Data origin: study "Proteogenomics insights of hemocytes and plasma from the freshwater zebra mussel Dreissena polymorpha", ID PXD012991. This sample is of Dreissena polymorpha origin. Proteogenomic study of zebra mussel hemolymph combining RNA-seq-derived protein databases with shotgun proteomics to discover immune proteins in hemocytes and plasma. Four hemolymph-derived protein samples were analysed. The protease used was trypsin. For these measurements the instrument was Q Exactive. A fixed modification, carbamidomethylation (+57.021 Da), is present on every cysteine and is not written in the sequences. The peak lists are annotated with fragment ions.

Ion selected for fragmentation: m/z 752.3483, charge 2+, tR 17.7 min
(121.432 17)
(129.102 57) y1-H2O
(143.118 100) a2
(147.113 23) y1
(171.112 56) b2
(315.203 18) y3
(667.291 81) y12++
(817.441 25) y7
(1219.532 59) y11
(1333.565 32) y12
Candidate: AVNGDDDQMRSPAK (confidence 90%)
Molecular formula: C59H98N20O24S
Monoisotopic mass: 1502.6784 Da
Precursor mass error: +2.5 ppm
Explained intensity: 96%
Backbone bonds with an ion: 5 of 13
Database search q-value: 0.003
Observed mass: 1502.682 Da
Stretches of unproven order: A1-V2, G4-D7, Q8-S11, P12-A13